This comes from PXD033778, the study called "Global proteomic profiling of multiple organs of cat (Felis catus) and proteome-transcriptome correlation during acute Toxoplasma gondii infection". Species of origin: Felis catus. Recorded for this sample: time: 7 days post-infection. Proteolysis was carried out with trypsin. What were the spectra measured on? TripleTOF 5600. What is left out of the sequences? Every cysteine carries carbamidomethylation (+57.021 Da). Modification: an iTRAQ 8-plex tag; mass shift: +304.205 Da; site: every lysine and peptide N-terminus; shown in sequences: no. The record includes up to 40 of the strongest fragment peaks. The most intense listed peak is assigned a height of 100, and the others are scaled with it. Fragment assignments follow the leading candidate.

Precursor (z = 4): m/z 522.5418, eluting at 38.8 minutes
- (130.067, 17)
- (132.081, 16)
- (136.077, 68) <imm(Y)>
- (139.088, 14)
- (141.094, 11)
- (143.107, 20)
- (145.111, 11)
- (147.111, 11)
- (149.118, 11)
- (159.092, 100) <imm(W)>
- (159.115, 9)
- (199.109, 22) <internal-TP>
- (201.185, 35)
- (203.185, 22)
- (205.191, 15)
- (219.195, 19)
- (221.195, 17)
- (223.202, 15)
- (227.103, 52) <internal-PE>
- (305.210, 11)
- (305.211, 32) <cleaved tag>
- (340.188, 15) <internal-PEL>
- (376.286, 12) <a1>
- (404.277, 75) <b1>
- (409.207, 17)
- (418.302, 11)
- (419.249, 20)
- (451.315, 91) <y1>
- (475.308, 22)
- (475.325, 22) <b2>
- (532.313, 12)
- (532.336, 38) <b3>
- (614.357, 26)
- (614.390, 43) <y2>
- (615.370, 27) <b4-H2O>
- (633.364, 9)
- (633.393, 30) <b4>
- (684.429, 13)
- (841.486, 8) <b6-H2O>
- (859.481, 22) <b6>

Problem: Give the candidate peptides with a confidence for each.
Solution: VAGTPELSVEWYK
Chance of being right: 99%

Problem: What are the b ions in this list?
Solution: b1, b2, b3, b4 and b6.

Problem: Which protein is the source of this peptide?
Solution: Titin (TTN, A0ABI8A553), residues 6959 to 6971.

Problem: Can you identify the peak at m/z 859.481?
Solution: Peak m/z 859.481 -> b6: the first 6 residues (VAGTPE), charge 1+.

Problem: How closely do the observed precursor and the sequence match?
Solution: Theoretical m/z = 522.5463, thus error = -8.6 ppm.